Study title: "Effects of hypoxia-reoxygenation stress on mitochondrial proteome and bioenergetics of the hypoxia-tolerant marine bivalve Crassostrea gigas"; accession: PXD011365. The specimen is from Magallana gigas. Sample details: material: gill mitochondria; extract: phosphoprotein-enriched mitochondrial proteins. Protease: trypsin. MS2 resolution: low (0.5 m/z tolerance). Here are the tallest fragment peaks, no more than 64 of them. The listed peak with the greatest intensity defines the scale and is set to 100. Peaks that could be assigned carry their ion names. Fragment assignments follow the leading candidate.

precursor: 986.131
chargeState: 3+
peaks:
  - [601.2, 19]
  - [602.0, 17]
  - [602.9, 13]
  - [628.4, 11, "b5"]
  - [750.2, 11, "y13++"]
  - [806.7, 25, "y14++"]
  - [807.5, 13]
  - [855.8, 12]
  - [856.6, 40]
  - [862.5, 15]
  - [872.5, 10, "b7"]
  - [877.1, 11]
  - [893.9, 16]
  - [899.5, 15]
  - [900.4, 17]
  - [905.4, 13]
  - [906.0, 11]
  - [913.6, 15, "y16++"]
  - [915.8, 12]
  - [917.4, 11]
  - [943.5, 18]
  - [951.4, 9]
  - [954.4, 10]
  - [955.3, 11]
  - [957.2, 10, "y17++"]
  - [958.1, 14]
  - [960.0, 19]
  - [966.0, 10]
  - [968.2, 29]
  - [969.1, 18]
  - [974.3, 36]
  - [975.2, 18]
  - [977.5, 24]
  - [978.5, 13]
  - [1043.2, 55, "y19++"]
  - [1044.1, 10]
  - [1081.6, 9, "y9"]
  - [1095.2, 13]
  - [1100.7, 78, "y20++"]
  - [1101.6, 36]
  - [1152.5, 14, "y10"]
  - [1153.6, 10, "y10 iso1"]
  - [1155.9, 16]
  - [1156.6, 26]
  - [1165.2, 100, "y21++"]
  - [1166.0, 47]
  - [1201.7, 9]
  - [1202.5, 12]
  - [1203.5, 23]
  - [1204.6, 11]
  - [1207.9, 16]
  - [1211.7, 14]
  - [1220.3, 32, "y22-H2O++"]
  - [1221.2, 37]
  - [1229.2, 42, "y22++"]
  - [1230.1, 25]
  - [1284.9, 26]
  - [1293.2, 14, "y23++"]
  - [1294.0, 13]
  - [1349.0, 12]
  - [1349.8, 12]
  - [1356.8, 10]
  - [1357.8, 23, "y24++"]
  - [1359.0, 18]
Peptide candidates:
  LEEQQEDDGSDVLNTMASHQIELINK	very strong
Chemical formula: C122H198N34O49S
Calculated monoisotopic mass: 2955.3768 Da
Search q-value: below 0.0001
Observed mass: 2955.371 Da
Order not fixed by the main ion series: L1-E2, D8-G9, D11-V12, N14-M16, S18-K26